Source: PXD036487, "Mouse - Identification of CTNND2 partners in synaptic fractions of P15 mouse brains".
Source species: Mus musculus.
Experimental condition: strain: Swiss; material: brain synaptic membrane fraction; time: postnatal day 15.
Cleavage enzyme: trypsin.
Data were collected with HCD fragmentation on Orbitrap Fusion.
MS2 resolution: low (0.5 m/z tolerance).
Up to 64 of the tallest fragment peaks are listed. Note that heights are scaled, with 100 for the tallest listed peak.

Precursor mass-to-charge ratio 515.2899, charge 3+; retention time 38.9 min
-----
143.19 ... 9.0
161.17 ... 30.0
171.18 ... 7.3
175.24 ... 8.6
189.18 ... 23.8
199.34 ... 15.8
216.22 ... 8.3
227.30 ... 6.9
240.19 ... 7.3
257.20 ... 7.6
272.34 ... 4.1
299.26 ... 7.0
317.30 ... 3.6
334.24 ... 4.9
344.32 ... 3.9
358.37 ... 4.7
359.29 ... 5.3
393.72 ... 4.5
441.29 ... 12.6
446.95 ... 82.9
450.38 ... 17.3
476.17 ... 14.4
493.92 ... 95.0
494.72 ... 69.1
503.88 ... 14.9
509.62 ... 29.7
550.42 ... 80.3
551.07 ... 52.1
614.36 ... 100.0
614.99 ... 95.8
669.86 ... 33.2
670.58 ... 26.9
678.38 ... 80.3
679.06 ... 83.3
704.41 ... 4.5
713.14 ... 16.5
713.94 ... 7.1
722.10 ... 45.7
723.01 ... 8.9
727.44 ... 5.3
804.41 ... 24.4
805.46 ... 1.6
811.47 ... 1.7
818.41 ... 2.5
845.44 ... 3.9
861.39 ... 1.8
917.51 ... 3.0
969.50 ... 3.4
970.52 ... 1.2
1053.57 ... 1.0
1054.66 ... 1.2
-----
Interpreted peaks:
- 175.24: y1 +R
- 359.29: y3 +IA
- 358.37: y6^2+ +RAE
- 450.38: y8^2+ +AL
- 493.92: y9^2+ +S
- 550.42: y10^2+ +I
- 614.36: y11^2+ +Q
- 678.38: y12^2+ +Q
- 722.10: y13^2+ +S
- 189.18: b2 +TS
- 317.30: b3 +Q
- 441.29: y8-H2O^2+
- 969.50: y9-NH3
- 713.14: y13-H2O^2+
- 299.26: b3-H2O
- 161.17: a2
- 509.62: p-H2O^3+
- 970.52: y9-NH3 isotope
Best candidate: TSQQISALRAEIAR
Estimated probability: 0.99
Formula: C64H114N22O22; Theoretical neutral mass: 1542.8478 Da; Precursor mass error: +0.0 ppm; Explained intensity: 48%; Backbone bonds with an ion: 9 of 13; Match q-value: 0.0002; From protein: Kinesin-like protein KIF21B (Kif21b, Q9QXL1); Taxon: Mus musculus